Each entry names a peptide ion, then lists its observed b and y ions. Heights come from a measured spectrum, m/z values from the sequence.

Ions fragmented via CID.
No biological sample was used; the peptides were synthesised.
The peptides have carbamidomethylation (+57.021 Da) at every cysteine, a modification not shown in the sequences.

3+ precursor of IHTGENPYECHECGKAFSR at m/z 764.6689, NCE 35
251.150;9 (b_2)
262.151;1 (y_2)
269.635;1 (b_5++)
333.190;1 (y_6++)
352.198;1 (b_3)
375.182;1 (b_7++)
409.219;1 (y_3)
413.205;1 (y_7++)
477.727;1 (y_8++)
480.257;2 (y_4)
521.235;1 (b_9++)
538.262;2 (b_5)
546.256;2 (y_9++)
608.352;2 (y_5)
626.271;10 (y_10++)
652.305;3 (b_6)
665.373;2 (y_6)
669.780;2 (b_11++)
734.302;8 (b_12++)
749.358;6 (b_7)
814.317;2 (b_13++)
820.851;11 (y_13++)
825.404;3 (y_7)
842.828;1 (b_14++)
877.872;11 (y_14++)
906.875;1 (b_15++)
912.421;1 (b_8)
942.394;2 (y_15++)
954.446;4 (y_8)
970.904;48 (y_16++)
1015.928;1 (b_17++)
1021.428;100 (y_17++)
1041.464;2 (b_9)
1089.958;1 (y_18++)
1091.505;1 (y_9)
1201.494;1 (b_10)
1251.536;1 (y_10)
1338.553;1 (b_11)
1380.578;1 (y_11)
1640.694;1 (y_13)

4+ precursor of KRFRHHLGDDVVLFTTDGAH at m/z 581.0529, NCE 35
156.077;1 (y_1)
196.796;1 (b_4+++)
200.085;1 (y_4++)
227.114;1 (y_2)
250.609;1 (y_5++)
284.135;4 (y_3)
285.203;1 (b_2)
288.168;1 (b_6+++)
301.132;3 (y_6++)
344.870;1 (b_8+++)
363.220;1 (b_5++)
374.667;9 (y_7++)
383.213;1 (b_9+++)
399.162;11 (y_4)
421.555;1 (b_10+++)
431.209;8 (y_8++)
432.272;2 (b_3)
454.578;6 (b_11+++)
480.743;3 (y_9++)
487.600;40 (b_12+++)
500.210;18 (y_5)
525.295;100 (b_13+++)
530.277;3 (y_10++)
532.927;2 (y_15+++)
574.315;17 (b_9++)
574.318;17 (b_14+++)
588.373;5 (b_4)
601.258;22 (y_6)
608.001;53 (b_15+++)
630.647;4 (y_17+++)
631.829;4 (b_10++)
641.683;15 (b_16+++)
645.304;4 (y_12++)
673.815;5 (y_13++)
680.025;12 (b_17+++)
681.363;45 (b_11++)
722.712;10 (b_19+++)
730.357;60 (y_14++)
730.897;60 (b_12++)
748.326;28 (y_7)
787.439;44 (b_13++)
798.886;2 (y_15++)
860.973;13 (b_14++)
861.410;13 (y_8)
862.491;5 (b_6)
867.416;1 (y_16++)
911.497;1 (b_15++)
945.466;1 (y_17++)
960.479;1 (y_9)
975.575;1 (b_7)
1019.534;1 (b_17++)
1032.596;1 (b_8)
1059.547;1 (y_10)
1083.564;1 (b_19++)
1147.623;1 (b_9)
1174.574;1 (y_11)
1262.650;1 (b_10)
1346.622;1 (y_13)
1459.706;1 (y_14)
1460.787;1 (b_12)

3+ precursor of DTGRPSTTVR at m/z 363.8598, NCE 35
137.597;1 (y_2++)
175.119;1 (y_1)
188.121;1 (y_3++)
215.606;1 (b_4++)
217.082;13 (b_2)
238.645;1 (y_4++)
264.132;1 (b_5++)
274.103;1 (b_3)
274.187;1 (y_2)
282.161;1 (y_5++)
307.648;1 (b_6++)
330.687;1 (y_6++)
358.172;53 (b_7++)
375.235;3 (y_3)
408.696;2 (b_8++)
408.738;2 (y_7++)
430.204;1 (b_4)
437.249;100 (y_8++)
458.230;1 (b_9++)
476.283;1 (y_4)
487.773;2 (y_9++)
527.257;1 (b_5)
563.315;1 (y_5)
614.289;1 (b_6)
660.367;1 (y_6)
715.337;1 (b_7)

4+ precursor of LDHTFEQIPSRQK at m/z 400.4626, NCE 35
138.089;1 (y_2++)
147.113;2 (y_1)
173.440;1 (y_4+++)
183.592;1 (b_3++)
205.791;1 (y_5+++)
216.140;1 (y_3++)
229.118;1 (b_2)
234.116;1 (b_4++)
243.485;1 (y_6+++)
259.656;1 (y_4++)
275.171;1 (y_2)
286.171;1 (y_7+++)
308.182;30 (y_5++)
329.186;1 (y_8+++)
364.724;16 (y_6++)
366.177;3 (b_3)
372.172;9 (b_6++)
378.208;3 (y_9+++)
411.891;3 (y_10+++)
428.754;10 (y_7++)
431.272;1 (y_3)
436.201;6 (b_7++)
442.226;1 (b_11+++)
457.577;4 (y_11+++)
467.225;3 (b_4)
492.743;2 (b_8++)
493.275;21 (y_8++)
495.920;100 (y_12+++)
518.305;2 (y_4)
541.269;1 (b_9++)
566.809;4 (y_9++)
614.293;1 (b_5)
615.357;11 (y_5)
617.333;5 (y_10++)
728.441;1 (y_6)
743.336;1 (b_6)
743.376;1 (y_12++)
856.500;1 (y_7)
871.394;3 (b_7)
984.479;1 (b_8)

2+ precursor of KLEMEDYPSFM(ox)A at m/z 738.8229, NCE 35
237.090;6 (y_2)
242.186;1 (b_2)
371.229;2 (b_3)
384.159;6 (y_3)
455.205;1 (b_7++)
471.191;2 (y_4)
502.269;5 (b_4)
547.247;1 (b_9++)
568.244;86 (y_5)
620.781;5 (b_10++)
631.312;13 (b_5)
694.299;78 (b_11++)
731.307;8 (y_6)
746.339;9 (b_6)
846.334;6 (y_7)
909.402;100 (b_7)
975.376;4 (y_8)
1006.455;5 (b_8)
1093.487;10 (b_9)
1106.417;3 (y_9)
1235.459;1 (y_10)
1240.555;30 (b_10)
1348.544;1 (y_11)
1387.591;1 (b_11)

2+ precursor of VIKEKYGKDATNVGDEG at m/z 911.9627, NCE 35
341.255;4 (b_3)
377.130;2 (y_4)
470.297;17 (b_4)
476.199;8 (y_5)
531.303;1 (b_9++)
590.242;7 (y_6)
598.392;13 (b_5)
674.367;3 (b_12++)
691.289;6 (y_7)
723.901;100 (b_13++)
741.839;4 (y_14++)
752.412;14 (b_14++)
761.456;13 (b_6)
762.326;16 (y_8)
805.886;34 (y_15++)
818.477;9 (b_7)
862.429;6 (y_16++)
874.447;79 (b_16++)
877.353;9 (y_9)
946.572;19 (b_8)
1005.448;8 (y_10)
1061.599;22 (b_9)
1062.470;32 (y_11)
1132.636;14 (b_10)
1225.533;29 (y_12)
1233.684;11 (b_11)
1347.727;12 (b_12)
1353.628;17 (y_13)
1446.795;7 (b_13)
1482.671;7 (y_14)

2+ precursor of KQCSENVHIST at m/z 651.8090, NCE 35
207.098;1 (y_2)
257.161;1 (b_2)
317.137;1 (b_5++)
320.182;1 (y_3)
374.158;1 (b_6++)
400.201;1 (y_7++)
417.191;1 (b_3)
423.692;1 (b_7++)
457.241;8 (y_4)
492.222;100 (b_8++)
504.223;1 (b_4)
548.764;78 (b_9++)
556.309;2 (y_5)
587.761;6 (y_10++)
592.280;35 (b_10++)
670.352;2 (y_6)
747.309;2 (b_6)
799.394;1 (y_7)
846.377;27 (b_7)
886.427;3 (y_8)
983.436;15 (b_8)
1046.457;6 (y_9)
1096.520;2 (b_9)
1174.516;4 (y_10)
1183.552;1 (b_10)

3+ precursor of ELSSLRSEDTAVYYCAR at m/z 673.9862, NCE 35
243.134;1 (b_2)
246.156;2 (y_2)
285.129;2 (y_4++)
330.166;1 (b_3)
366.660;17 (y_5++)
387.211;2 (b_7++)
406.187;17 (y_3)
416.195;13 (y_6++)
417.198;1 (b_4)
451.713;2 (y_7++)
451.733;2 (b_8++)
502.237;1 (y_8++)
509.246;1 (b_9++)
530.282;3 (b_5)
559.750;9 (y_9++)
559.770;9 (b_10++)
569.250;68 (y_4)
595.288;32 (b_11++)
624.272;2 (y_10++)
644.823;41 (b_12++)
667.788;1 (y_11++)
686.383;1 (b_6)
726.354;21 (b_13++)
732.313;100 (y_5)
745.838;5 (y_12++)
773.415;1 (b_7)
802.380;26 (y_13++)
807.886;11 (b_14++)
831.382;44 (y_6)
845.896;4 (y_14++)
887.901;6 (b_15++)
889.412;26 (y_15++)
902.419;13 (y_7)
902.458;13 (b_8)
923.420;6 (b_16++)
945.954;1 (y_16++)
1003.467;1 (y_8)
1017.485;2 (b_9)
1118.494;3 (y_9)
1118.532;3 (b_10)
1189.570;11 (b_11)
1288.638;6 (b_12)
1451.701;1 (b_13)

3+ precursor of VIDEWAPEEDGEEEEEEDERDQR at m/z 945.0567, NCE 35
287.656;1 (y_4++)
303.178;1 (y_2)
328.187;1 (b_3)
352.178;1 (y_5++)
418.204;1 (y_3)
457.229;2 (b_4)
474.212;1 (y_7++)
574.306;1 (y_4)
603.255;1 (y_9++)
643.309;5 (b_5)
703.348;1 (y_5)
714.346;10 (b_6)
732.298;1 (y_11++)
796.819;1 (y_12++)
811.398;1 (b_7)
818.375;1 (y_6)
825.330;3 (y_13++)
882.843;2 (y_14++)
947.365;1 (y_15++)
947.418;1 (y_7)
1060.412;100 (y_17++)
1069.484;1 (b_9)
1095.931;51 (y_18++)
1184.511;1 (b_10)
1188.970;21 (y_19++)
1205.503;1 (y_9)
1208.483;1 (b_20++)
1253.492;4 (y_20++)
1265.996;2 (b_21++)
1311.005;23 (y_21++)
1330.026;1 (b_22++)
1367.547;1 (y_22++)
1463.588;1 (y_11)
1649.652;1 (y_13)

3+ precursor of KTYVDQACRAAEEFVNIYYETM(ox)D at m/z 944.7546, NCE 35
281.080;2 (y_2)
368.187;1 (b_6++)
382.128;8 (y_3)
393.213;1 (b_3)
492.282;1 (b_4)
511.170;3 (y_4)
561.772;1 (b_9++)
597.290;1 (b_10++)
607.309;2 (b_5)
632.809;4 (b_11++)
674.234;12 (y_5)
697.330;8 (b_12++)
735.367;1 (b_6)
761.851;14 (b_13++)
806.404;1 (b_7)
835.386;18 (b_14++)
837.297;33 (y_6)
884.920;50 (b_15++)
933.914;1 (y_15++)
950.381;1 (y_7)
966.435;1 (b_8)
998.483;100 (b_17++)
1013.930;1 (y_16++)
1049.448;1 (y_17++)
1064.424;13 (y_8)
1080.015;61 (b_18++)
1113.478;2 (y_18++)
1122.536;1 (b_9)
1161.547;45 (b_19++)
1163.493;5 (y_9)
1170.991;1 (y_19++)
1193.573;1 (b_10)
1220.525;1 (y_20++)
1226.068;54 (b_20++)
1264.610;1 (b_11)
1276.592;26 (b_21++)
1302.057;1 (y_21++)
1310.561;3 (y_10)
1350.109;1 (b_22++)
1352.581;1 (y_22++)
1393.653;1 (b_12)
1439.604;2 (y_11)
1522.695;1 (b_13)
1568.646;1 (y_12)
1639.683;1 (y_13)
1669.764;1 (b_14)
1710.720;1 (y_14)
1768.832;1 (b_15)

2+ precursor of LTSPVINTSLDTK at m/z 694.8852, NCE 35
215.139;2 (b_2)
248.160;8 (y_2)
302.171;1 (b_3)
363.187;4 (y_3)
389.701;1 (y_7++)
399.224;2 (b_4)
446.243;1 (y_8++)
476.271;3 (y_4)
495.777;2 (y_9++)
498.292;3 (b_5)
544.303;56 (y_10++)
563.304;6 (y_5)
587.819;100 (y_11++)
611.376;8 (b_6)
638.343;4 (y_12++)
664.351;9 (y_6)
725.419;2 (b_7)
778.394;39 (y_7)
826.467;3 (b_8)
891.478;32 (y_8)
913.499;1 (b_9)
990.547;3 (y_9)
1026.583;2 (b_10)
1087.599;49 (y_10)
1141.610;8 (b_11)
1174.631;30 (y_11)
1242.658;1 (b_12)
1275.679;1 (y_12)

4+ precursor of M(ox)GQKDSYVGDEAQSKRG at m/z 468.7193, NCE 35
205.064;2 (b_2)
216.126;1 (y_6+++)
224.137;1 (y_4++)
231.112;1 (b_4++)
232.140;3 (y_2)
259.140;1 (y_7+++)
288.626;3 (b_5++)
297.482;2 (y_8+++)
316.490;2 (y_9+++)
323.685;17 (y_6++)
332.142;6 (b_6++)
333.123;3 (b_3)
349.512;56 (y_10+++)
360.235;6 (y_3)
388.206;20 (y_7++)
403.867;14 (y_11+++)
413.674;31 (b_7++)
432.877;5 (y_12+++)
445.720;32 (y_8++)
447.267;34 (y_4)
461.218;4 (b_4)
463.208;4 (b_8++)
474.231;50 (y_9++)
491.719;4 (b_9++)
513.918;6 (y_14+++)
523.765;100 (y_10++)
547.579;1 (b_15+++)
549.232;7 (b_10++)
556.604;3 (y_15+++)
575.326;22 (y_5)
575.611;22 (y_16+++)
576.245;17 (b_5)
599.613;3 (b_16+++)
605.297;20 (y_11++)
613.753;6 (b_11++)
646.363;14 (y_6)
649.272;5 (b_12++)
663.277;12 (b_6)
706.326;1 (y_13++)
713.301;1 (b_13++)
756.817;1 (b_14++)
770.374;1 (y_14++)
775.406;2 (y_7)
826.340;38 (b_7)
898.915;1 (b_16++)
925.408;1 (b_8)
982.430;1 (b_9)

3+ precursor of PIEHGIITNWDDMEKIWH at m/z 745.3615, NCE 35
211.144;1 (b_2)
228.124;1 (y_3++)
239.126;1 (b_4++)
292.171;1 (y_4++)
324.179;9 (b_6++)
340.187;9 (b_3)
342.156;19 (y_2)
356.692;1 (y_5++)
380.721;2 (b_7++)
422.213;13 (y_6++)
431.245;2 (b_8++)
455.240;12 (y_3)
477.246;11 (b_4)
479.726;20 (y_7++)
488.267;4 (b_9++)
534.267;11 (b_5)
537.240;8 (y_8++)
581.306;6 (b_10++)
583.335;19 (y_4)
630.279;25 (y_9++)
638.820;13 (b_11++)
647.351;26 (b_6)
687.301;16 (y_10++)
696.333;21 (b_12++)
712.378;16 (y_5)
737.825;4 (y_11++)
760.435;28 (b_7)
794.367;28 (y_12++)
826.375;12 (b_14++)
843.418;28 (y_6)
850.909;12 (y_13++)
861.483;10 (b_8)
879.419;62 (y_14++)
890.422;18 (b_15++)
946.964;53 (b_16++)
947.949;100 (y_15++)
958.445;29 (y_7)
975.526;30 (b_9)
1012.470;52 (y_16++)
1040.004;97 (b_17++)
1069.012;6 (y_17++)
1073.472;30 (y_8)
1161.605;6 (b_10)
1259.551;8 (y_9)
1276.632;10 (b_11)
1373.594;3 (y_10)
1391.659;5 (b_12)
1474.642;3 (y_11)
1522.699;2 (b_13)
1587.726;1 (y_12)
1651.742;4 (b_14)
1700.810;1 (y_13)
1757.832;1 (y_14)
1779.837;1 (b_15)